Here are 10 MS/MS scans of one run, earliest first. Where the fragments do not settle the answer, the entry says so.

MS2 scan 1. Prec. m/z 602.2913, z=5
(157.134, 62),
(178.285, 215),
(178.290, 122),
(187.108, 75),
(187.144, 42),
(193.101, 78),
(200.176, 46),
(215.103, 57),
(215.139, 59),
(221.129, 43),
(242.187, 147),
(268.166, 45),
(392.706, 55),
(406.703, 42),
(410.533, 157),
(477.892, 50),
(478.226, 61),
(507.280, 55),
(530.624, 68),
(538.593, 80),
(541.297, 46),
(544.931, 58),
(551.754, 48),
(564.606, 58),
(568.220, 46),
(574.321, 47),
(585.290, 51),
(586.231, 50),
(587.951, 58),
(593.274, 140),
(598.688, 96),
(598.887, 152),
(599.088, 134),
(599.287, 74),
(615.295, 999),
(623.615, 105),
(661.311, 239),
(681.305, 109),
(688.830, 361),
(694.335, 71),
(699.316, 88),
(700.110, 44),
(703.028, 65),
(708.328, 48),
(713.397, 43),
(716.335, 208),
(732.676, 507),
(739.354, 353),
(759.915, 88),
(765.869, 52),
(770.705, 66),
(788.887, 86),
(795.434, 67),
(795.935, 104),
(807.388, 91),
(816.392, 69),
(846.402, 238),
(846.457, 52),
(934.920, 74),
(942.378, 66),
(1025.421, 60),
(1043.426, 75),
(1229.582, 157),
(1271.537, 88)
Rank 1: ETHAM[Oxidation]LLDVLSEQHEQHQDLFNSNR
Certainty: 90%
Monoisotopic mass: 3006.3890 Da
Precursor mass error: +10.3 ppm
Share of listed intensity explained: 24%
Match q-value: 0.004
Protein's organism: Escherichia coli
Annotation: y15++ (934.92), y15+++ (623.62), y16+++ (661.31), y18+++ (732.68), b5 (586.23), b6 (699.32), b7++ (406.70), b5-H2O (568.22), b6-H2O (681.31), p-H2O^5 (598.69), p-NH3^5 (598.89), p-NH3^5 isotope (599.09), p-NH3^5 2nd isotope (599.29)

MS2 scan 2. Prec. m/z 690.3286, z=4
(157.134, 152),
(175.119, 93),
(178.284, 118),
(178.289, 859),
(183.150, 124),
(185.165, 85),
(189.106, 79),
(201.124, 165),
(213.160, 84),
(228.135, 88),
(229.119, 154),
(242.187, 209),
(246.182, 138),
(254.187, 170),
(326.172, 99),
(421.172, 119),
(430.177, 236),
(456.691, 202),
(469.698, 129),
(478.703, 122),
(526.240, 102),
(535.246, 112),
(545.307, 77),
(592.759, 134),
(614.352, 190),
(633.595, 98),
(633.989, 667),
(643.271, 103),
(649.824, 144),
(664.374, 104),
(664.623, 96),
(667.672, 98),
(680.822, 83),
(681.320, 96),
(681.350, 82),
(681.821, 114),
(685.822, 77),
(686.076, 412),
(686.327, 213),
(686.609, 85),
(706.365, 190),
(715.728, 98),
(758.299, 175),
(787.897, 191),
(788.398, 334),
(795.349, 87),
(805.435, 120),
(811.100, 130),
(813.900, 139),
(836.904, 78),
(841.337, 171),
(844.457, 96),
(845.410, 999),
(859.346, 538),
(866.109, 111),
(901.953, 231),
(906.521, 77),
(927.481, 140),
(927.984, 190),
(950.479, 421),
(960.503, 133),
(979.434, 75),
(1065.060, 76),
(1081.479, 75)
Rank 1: M[Oxidation]AMHGVDTPIDYLNSHGTSTPVGDVK
Certainty: 50%
Close rivals: MAM[Oxidation]HGVDTPIDYLNSHGTSTPVGDVK, 35%
Protein's organism: Escherichia coli
Annotation (best match): y2 (246.18), y6 (614.35), y10 (960.50), y13++ (649.82), y14++ (706.37), y15++ (787.90), y16++ (845.41), y17++ (901.95), y18++ (950.48), y18+++ (633.99), y19+++ (667.67), b6 (643.27), b7 (758.30), b8 (859.35), b8++ (430.18), b9++ (478.70), b10++ (535.25), b11++ (592.76), y16-NH3++ (836.90), b8-CH4SO (795.35), b8-H2O (841.34), b8-H2O++ (421.17), b9-H2O++ (469.70), b10-H2O++ (526.24), p-H2O++++ (685.82), p-NH3++++ (686.08), internal ID-CO (201.12), internal LN (228.14), internal ID (229.12), internal PID (326.17), p-NH3++++ isotope (686.33), y15++ isotope (788.40)

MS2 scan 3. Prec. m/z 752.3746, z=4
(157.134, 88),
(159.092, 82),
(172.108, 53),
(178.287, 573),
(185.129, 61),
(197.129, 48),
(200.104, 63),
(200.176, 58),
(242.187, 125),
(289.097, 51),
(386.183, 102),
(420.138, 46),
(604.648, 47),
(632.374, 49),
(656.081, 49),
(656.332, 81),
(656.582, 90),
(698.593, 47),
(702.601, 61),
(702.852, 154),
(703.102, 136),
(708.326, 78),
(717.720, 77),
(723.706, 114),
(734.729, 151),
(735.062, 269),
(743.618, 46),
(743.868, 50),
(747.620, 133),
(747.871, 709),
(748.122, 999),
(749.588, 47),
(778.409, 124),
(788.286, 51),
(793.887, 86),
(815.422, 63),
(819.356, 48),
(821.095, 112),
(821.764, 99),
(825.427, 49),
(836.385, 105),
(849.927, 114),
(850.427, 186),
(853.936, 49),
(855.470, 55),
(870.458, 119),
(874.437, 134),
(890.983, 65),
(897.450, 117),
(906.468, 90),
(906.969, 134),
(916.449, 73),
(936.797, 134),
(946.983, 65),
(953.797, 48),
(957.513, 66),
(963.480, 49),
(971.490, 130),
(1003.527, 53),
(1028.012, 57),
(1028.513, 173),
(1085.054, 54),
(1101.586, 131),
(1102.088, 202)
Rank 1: QAWC[Carbamidomethyl]QMPVIVSGHENQAITHSITVGSR
Certainty: 90%
Monoisotopic mass: 3005.4600 Da
Precursor mass error: +3.1 ppm
Share of listed intensity explained: 58%
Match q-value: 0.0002
Protein's organism: Escherichia coli
Annotation: y6 (632.37), y9 (957.51), y15++ (825.43), y16++ (853.94), y17++ (897.45), y18++ (946.98), y19++ (1003.53), y21++ (1101.59), y21+++ (734.73), y22+++ (778.41), y23+++ (821.10), y24+++ (874.44), y24++++ (656.08), y25++++ (702.60), b2 (200.10), b3 (386.18), b6-NH3 (788.29), a2 (172.11), p-H2O++++ (747.87), p-NH3++++ (748.12), internal AI-CO (157.13), internal AI (185.13), internal PV (197.13), internal C[Carbamidomethyl]Q (289.10), internal C[Carbamidomethyl]QM (420.14), immonium W (159.09), y24++++ isotope (656.33), y24++++ 2nd isotope (656.58), y25++++ isotope (702.85), y25++++ 2nd isotope (703.10), y21+++ isotope (735.06), y21++ isotope (1102.09)

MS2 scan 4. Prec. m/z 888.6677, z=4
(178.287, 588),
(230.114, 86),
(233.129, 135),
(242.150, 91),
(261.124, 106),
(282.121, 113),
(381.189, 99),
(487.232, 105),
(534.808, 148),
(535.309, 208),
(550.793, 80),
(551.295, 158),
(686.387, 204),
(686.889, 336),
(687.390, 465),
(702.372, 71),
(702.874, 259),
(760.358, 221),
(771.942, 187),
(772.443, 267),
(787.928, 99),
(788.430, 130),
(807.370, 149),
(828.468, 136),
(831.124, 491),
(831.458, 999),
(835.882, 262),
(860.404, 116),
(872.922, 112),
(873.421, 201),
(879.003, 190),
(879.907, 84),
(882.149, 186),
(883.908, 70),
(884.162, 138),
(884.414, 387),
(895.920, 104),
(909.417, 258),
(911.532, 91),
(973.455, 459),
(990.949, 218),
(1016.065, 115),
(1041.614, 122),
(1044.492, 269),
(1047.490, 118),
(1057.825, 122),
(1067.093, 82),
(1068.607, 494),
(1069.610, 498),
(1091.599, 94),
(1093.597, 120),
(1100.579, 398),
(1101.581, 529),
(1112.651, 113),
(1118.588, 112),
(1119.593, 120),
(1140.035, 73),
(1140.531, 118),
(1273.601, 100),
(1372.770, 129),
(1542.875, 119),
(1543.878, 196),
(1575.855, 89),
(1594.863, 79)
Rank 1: GSHVADADRYDLGQGAGFYLNATQAPWNEHYK
Certainty: 90%
Monoisotopic mass: 3550.6290 Da
Precursor mass error: +3.6 ppm
Share of listed intensity explained: 26%
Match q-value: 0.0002
Annotation: y7 (973.46), y7++ (487.23), y8 (1044.49), y10 (1273.60), y28+++ (1057.83), b3 (282.12), b4 (381.19), b9 (909.42), b16++ (807.37), b17++ (835.88), b19++ (990.95), b20++ (1047.49), b22++ (1140.04), b22+++ (760.36), b25+++ (860.40), p-H2O++++ (884.16), p-NH3++++ (884.41), b22++ isotope (1140.53)

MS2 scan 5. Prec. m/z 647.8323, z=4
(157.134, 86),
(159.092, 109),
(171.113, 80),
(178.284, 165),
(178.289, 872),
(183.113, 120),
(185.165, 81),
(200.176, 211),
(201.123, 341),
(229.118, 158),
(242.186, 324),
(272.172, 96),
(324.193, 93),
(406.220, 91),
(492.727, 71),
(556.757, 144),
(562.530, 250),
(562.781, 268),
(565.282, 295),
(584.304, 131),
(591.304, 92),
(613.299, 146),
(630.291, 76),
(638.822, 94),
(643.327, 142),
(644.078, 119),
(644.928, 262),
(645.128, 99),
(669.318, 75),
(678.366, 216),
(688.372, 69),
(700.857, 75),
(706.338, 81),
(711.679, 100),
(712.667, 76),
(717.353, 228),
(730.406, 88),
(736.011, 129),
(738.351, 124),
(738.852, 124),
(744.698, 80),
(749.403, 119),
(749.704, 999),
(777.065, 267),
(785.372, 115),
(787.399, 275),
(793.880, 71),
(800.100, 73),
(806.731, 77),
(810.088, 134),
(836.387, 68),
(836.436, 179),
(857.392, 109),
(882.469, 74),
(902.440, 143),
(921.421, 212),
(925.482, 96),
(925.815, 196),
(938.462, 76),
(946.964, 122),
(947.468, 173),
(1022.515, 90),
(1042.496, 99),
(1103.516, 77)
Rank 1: EVLPPQHNC[Carbamidomethyl]LHQLWSALSTTEK
Certainty: 90%
Monoisotopic mass: 2587.2853 Da
Precursor mass error: +5.7 ppm
Share of listed intensity explained: 40%
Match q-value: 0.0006
Protein's organism: Escherichia coli
Annotation: y5 (565.28), y6 (678.37), y7 (749.40), y8 (836.44), y9 (1022.52), y12++ (700.86), y18+++ (717.35), y19+++ (749.70), y19++++ (562.53), y20+++ (787.40), b2 (229.12), b3-H2O (324.19), b16-H2O++ (946.96), a2 (201.12), p-H2O++++ (643.33), immonium W (159.09), y19++++ isotope (562.78), b16-H2O++ isotope (947.47)

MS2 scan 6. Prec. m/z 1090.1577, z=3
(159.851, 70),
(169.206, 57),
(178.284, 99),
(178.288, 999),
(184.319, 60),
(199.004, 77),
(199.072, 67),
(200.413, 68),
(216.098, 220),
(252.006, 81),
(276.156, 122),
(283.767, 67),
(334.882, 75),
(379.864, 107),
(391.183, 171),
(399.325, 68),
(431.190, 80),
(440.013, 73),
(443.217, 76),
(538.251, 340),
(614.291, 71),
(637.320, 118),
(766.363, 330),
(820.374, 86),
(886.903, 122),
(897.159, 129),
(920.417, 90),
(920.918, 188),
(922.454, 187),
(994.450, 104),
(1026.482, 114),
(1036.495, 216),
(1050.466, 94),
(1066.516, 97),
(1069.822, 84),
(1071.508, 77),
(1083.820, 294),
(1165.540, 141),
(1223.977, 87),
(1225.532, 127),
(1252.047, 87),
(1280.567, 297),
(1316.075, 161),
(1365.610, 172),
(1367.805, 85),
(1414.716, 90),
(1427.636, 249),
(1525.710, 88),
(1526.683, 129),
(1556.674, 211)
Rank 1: M[Oxidation]SQNTLKVHDLNEDAEFDENGVEVFDEK
Certainty: 90%
Monoisotopic mass: 3267.4514 Da
Precursor mass error: -0.0 ppm
Share of listed intensity explained: 37%
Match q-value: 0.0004
Protein's organism: Escherichia coli
Annotation: y2 (276.16), y3 (391.18), y4 (538.25), y5 (637.32), y6 (766.36), y8 (922.45), y9 (1036.50), y10 (1165.54), y11 (1280.57), y12 (1427.64), y13 (1556.67), y21++ (1225.53), b22++ (1252.05), internal SQNT (431.19)

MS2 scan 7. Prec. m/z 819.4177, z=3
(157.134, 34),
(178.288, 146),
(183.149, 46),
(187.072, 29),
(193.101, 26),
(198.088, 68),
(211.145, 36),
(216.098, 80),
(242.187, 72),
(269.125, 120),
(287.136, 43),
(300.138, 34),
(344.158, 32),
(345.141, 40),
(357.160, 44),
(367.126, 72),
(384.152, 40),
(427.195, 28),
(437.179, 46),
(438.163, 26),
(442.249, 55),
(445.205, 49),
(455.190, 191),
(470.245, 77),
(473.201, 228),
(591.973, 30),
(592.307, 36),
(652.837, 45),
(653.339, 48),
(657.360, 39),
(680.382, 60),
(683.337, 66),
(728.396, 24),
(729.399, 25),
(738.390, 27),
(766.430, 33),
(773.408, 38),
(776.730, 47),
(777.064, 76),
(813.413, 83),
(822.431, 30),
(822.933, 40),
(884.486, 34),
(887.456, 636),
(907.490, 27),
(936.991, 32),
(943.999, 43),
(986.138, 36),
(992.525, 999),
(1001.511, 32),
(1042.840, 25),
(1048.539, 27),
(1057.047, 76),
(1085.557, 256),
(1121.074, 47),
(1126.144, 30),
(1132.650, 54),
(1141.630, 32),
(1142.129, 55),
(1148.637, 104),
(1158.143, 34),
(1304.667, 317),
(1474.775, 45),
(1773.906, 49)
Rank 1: GASAGEPIPMAGIPYHAVENYLAK
Certainty: 90%
Monoisotopic mass: 2455.2206 Da
Precursor mass error: +4.3 ppm
Share of listed intensity explained: 75%
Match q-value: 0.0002
Protein's organism: Escherichia coli
Annotation: y8 (907.49), y11 (1304.67), y11++ (652.84), y13 (1474.78), y14++ (773.41), y16 (1773.91), y16++ (887.46), y17++ (944.00), y18++ (992.53), y19++ (1057.05), y20++ (1085.56), y21++ (1121.07), y22+++ (776.73), b3 (216.10), b4 (287.14), b5 (344.16), b6 (473.20), b8 (683.34), y19-NH3++ (1048.54), b3-H2O (198.09), b4-H2O (269.13), b6-H2O (455.19), a6 (445.21), p-H2O+++ (813.41), internal PI-CO (183.15), internal GE (187.07), internal PI (211.15), internal PMA (300.14), internal SAGE (345.14), internal PMAG (357.16), internal PMAGI (470.25), y11++ isotope (653.34), y22+++ isotope (777.06)

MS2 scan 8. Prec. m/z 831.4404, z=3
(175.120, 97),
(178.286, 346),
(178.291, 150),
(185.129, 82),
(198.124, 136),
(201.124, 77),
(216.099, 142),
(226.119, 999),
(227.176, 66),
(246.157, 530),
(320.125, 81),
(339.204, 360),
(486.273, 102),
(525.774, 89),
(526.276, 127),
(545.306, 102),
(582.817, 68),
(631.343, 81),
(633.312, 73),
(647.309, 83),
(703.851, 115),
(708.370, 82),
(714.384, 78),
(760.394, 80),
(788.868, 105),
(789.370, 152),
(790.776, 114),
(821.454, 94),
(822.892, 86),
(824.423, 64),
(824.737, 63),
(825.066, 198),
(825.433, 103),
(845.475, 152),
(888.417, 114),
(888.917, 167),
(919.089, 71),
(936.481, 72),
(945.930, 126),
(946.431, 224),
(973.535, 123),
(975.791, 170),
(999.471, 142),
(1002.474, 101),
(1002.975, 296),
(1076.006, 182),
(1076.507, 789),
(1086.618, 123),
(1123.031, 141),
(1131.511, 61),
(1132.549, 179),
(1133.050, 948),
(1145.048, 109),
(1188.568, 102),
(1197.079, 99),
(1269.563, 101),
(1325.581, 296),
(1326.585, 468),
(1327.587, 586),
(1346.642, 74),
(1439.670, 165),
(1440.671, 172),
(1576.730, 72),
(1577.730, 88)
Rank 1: DLEKEQQHDGLLLQTILDEVR
Certainty: 90%
Monoisotopic mass: 2491.2918 Da
Precursor mass error: +3.0 ppm
Share of listed intensity explained: 9%
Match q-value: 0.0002
Protein's organism: Escherichia coli
Annotation: y1 (175.12), y5 (631.34), y7 (845.48), y8 (973.54), y9 (1086.62), b11++ (647.31), b12++ (703.85), b13++ (760.39), b14++ (824.42), a2 (201.12), p-H2O+++ (825.43)

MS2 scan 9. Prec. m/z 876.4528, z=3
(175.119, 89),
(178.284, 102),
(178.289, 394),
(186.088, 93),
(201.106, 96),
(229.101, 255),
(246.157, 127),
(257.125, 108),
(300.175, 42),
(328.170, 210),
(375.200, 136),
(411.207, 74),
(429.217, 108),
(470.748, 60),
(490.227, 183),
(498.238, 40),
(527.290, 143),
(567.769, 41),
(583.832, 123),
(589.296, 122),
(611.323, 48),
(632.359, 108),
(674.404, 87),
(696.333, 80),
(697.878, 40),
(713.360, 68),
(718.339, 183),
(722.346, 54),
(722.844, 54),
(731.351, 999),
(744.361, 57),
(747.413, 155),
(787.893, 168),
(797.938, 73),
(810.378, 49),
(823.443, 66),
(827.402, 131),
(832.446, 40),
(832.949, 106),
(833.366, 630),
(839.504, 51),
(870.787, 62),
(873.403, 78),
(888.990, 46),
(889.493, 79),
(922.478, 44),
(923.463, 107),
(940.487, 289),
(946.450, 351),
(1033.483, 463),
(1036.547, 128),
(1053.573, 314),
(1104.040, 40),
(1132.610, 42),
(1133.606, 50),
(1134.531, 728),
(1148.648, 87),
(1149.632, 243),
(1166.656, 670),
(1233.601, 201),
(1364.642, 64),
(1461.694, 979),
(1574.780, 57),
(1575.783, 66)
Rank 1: ANAATGNLNILLPMVTSLDEVDEAR
Certainty: 99%
Monoisotopic mass: 2626.3272 Da
Precursor mass error: +3.6 ppm
Share of listed intensity explained: 80%
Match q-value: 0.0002
Protein's organism: Escherichia coli
Annotation: y1 (175.12), y2 (246.16), y3 (375.20), y4 (490.23), y5 (589.30), y6 (718.34), y7 (833.37), y8 (946.45), y9 (1033.48), y10 (1134.53), y10++ (567.77), y11 (1233.60), y12 (1364.64), y13 (1461.69), y13++ (731.35), y14 (1574.78), y14++ (787.89), b2 (186.09), b3 (257.13), b8 (713.36), b9 (827.40), b10 (940.49), b11 (1053.57), b12 (1166.66), y13-H2O++ (722.35), y13-NH3++ (722.84), b8-NH3 (696.33), b9-NH3 (810.38), b10-H2O (922.48), b10-NH3 (923.46), b11-NH3 (1036.55), b12-H2O (1148.65), b12-NH3 (1149.63), internal PM-CO (201.11), internal PM (229.10), internal PMV (328.17), internal PMVT (429.22), y14 isotope (1575.78)

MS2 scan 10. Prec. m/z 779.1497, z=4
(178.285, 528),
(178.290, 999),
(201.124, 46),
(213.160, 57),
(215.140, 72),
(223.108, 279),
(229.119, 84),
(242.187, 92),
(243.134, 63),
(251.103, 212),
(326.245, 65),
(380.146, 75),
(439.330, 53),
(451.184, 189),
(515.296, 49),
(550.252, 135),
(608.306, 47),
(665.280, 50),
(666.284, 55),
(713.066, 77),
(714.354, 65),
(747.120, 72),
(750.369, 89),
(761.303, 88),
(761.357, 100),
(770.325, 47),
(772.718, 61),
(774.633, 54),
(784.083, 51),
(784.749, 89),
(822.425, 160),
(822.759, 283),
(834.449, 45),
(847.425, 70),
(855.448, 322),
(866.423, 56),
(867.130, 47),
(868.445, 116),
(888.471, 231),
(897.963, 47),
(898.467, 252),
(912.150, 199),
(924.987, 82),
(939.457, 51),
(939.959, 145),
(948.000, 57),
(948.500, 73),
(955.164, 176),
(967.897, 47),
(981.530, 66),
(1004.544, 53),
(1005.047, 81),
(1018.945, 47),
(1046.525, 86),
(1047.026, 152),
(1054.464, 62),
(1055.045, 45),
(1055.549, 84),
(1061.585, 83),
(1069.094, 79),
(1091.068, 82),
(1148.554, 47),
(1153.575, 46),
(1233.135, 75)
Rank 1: SYEAVVDGLAM[Oxidation]LIGSHC[Carbamidomethyl]EIVLHSLQDLK
Certainty: 90%
Monoisotopic mass: 3112.5573 Da
Precursor mass error: +4.0 ppm
Share of listed intensity explained: 42%
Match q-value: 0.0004
Protein's organism: Escherichia coli
Annotation: y15++ (868.45), y16++ (924.99), y17++ (981.53), y18++ (1055.05), y21+++ (784.08), y22++ (1233.14), y22+++ (822.43), y23+++ (855.45), y24+++ (888.47), y25+++ (912.15), y26+++ (955.16), b2 (251.10), b3 (380.15), b4 (451.18), b5 (550.25), y2-H2O (242.19), y18-NH3++ (1046.53), a2 (223.11), internal IVL (326.25), y22+++ isotope (822.76), y18-NH3++ isotope (1047.03), y18++ isotope (1055.55)

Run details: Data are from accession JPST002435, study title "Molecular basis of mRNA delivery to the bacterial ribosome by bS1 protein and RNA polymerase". The sample was obtained from Escherichia coli. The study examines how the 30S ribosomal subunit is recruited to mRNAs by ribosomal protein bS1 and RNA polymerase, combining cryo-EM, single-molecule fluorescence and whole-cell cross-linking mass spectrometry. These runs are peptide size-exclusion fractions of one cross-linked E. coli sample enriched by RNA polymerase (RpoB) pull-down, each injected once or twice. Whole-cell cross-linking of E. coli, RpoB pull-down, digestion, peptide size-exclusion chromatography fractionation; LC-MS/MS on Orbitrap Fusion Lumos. Digestion: trypsin. Spectra were acquired by HCD fragmentation; the instrument was Orbitrap Fusion Lumos.